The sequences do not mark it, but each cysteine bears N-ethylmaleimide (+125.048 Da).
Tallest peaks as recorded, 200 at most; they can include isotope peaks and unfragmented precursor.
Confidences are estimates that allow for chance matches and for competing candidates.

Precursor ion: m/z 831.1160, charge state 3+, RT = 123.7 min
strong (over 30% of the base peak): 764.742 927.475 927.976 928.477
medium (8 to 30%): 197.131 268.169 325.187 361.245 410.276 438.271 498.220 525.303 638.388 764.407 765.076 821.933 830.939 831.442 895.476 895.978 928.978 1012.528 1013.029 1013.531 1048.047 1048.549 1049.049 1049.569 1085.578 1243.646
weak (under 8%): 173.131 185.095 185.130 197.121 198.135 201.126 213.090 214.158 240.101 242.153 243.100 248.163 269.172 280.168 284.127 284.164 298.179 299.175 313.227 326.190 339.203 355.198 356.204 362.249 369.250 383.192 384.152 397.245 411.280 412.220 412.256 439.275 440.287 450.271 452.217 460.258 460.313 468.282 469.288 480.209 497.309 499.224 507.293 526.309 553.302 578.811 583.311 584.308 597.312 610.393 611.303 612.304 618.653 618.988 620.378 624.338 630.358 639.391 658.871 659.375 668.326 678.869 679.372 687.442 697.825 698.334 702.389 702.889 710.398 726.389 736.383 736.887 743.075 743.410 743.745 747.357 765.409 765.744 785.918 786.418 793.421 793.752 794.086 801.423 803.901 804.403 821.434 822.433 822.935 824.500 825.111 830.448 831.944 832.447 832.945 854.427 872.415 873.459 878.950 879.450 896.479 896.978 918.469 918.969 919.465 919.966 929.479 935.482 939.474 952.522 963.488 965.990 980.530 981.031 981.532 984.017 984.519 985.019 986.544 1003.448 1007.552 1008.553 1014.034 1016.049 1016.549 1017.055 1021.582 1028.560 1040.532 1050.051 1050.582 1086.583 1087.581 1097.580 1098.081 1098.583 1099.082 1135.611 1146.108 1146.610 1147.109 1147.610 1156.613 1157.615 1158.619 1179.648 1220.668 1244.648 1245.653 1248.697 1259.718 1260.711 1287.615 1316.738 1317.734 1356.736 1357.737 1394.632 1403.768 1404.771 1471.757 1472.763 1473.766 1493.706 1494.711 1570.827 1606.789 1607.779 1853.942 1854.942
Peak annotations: 248.163 y2 | 361.245 y3 | 460.313 y4 | 687.442 y6 | 824.500 y7 | 1028.560 y9 | 1085.578 y10 | 1156.613 y11 | 578.811 y11 2+ | 1243.646 y12 | 1356.736 y13 | 678.869 y13 2+ | 1471.757 y14 | 736.383 y14 2+ | 1570.827 y15 | 785.918 y15 2+ | 821.434 y16 2+ | 878.950 y17 2+ | 1853.942 y18 | 927.475 y18 2+ | 984.017 y19 2+ | 1012.528 y20 2+ | 1048.047 y21 2+ | 1097.580 y22 2+ | 1146.108 y23 2+ | 764.407 y23 3+ | 793.421 y24 3+ | 201.126 b2 | 298.179 b3 | 397.245 b4 | 468.282 b5 | 525.303 b6 | 638.388 b7 | 1021.582 y10-CH4SO | 1179.648 y12-CH4SO | 895.476 y18-CH4SO 2+ | 918.469 y18-H2O 2+ | 980.530 y20-CH4SO 2+ | 1016.049 y21-CH4SO 2+ | 280.168 b3-H2O | 450.271 b5-H2O | 507.293 b6-H2O | 620.378 b7-H2O | 1854.942 b20-CH4SO | 173.131 a2 | 369.250 a4 | 440.287 a5 | 497.309 a6 | 610.393 a7 | 825.111 p-H2O 3+ | 325.187 int(PVAG) | 339.203 int(AGIP) | 355.198 int(SPVA) | 383.192 int(GIPD) | 438.271 int(PVAGI) | 498.220 int(PDAVD) | 611.303 int(PDAVDI) | 326.190 int(PVAG) 13C | 356.204 int(SPVA) 13C | 362.249 y3 13C | 439.275 int(PVAGI) 13C | 469.288 b5 13C | 499.224 int(PDAVD) 13C | 526.309 b6 13C | 612.304 int(PDAVDI) 13C | 639.391 b7 13C | 679.372 y13 2+ 13C | 736.887 y14 2+ 13C | 764.742 y23 3+ 13C | 765.076 y23 3+ 13C2 | 765.409 y23 3+ 13C3 | 786.418 y15 2+ 13C | 793.752 y24 3+ 13C | 794.086 y24 3+ 13C2 | 879.450 y17 2+ 13C | 895.978 y18-CH4SO 2+ 13C | 896.479 y18-CH4SO 2+ 13C2 | 896.978 y18-CH4SO 2+ 13C3 | 918.969 y18-H2O 2+ 13C | 919.465 y18-H2O 2+ 13C2 | 919.966 y18-H2O 2+ 13C3 | 927.976 y18 2+ 13C | 928.477 y18 2+ 13C2 | 928.978 y18 2+ 13C3 | 981.031 y20-CH4SO 2+ 13C | 981.532 y20-CH4SO 2+ 13C2 | 984.519 y19 2+ 13C | 985.019 y19 2+ 13C2 | 1013.029 y20 2+ 13C | 1013.531 y20 2+ 13C2 | 1014.034 y20 2+ 13C3 | 1016.549 y21-CH4SO 2+ 13C | 1017.055 y21-CH4SO 2+ 13C2 | 1048.549 y21 2+ 13C | 1049.049 y21 2+ 13C2 | 1086.583 y10 13C | 1087.581 y10 13C2 | 1098.081 y22 2+ 13C | 1098.583 y22 2+ 13C2 | 1099.082 y22 2+ 13C3 | 1146.610 y23 2+ 13C | 1147.109 y23 2+ 13C2 | 1147.610 y23 2+ 13C3 | 1157.615 y11 13C | 1158.619 y11 13C2 | 1244.648 y12 13C | 1245.653 y12 13C2 | 1357.737 y13 13C | 1472.763 y14 13C | 1473.766 y14 13C2
What it could be:
1. LSPVAGIPDAVDISAGGM(ox)HNLVLTK, high
PTMs: oxidation on M18 | Molecular formula: C109H183N29O35S | Mass error: +4.4 ppm | Intensity explained: 74% | Bond coverage: 21 of 24 | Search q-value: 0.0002 | Organism: Drosophila melanogaster

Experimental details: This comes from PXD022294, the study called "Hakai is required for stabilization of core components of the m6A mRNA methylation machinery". Organism(s): Drosophila melanogaster. Sample conditions: strain: S2R+; material: cells; silac mix: Hakai knockdown (heavy) vs lacZ control knockdown (light), forward. Enzyme: trypsin. Fragmentation by HCD; spectra measured on Q Exactive Plus.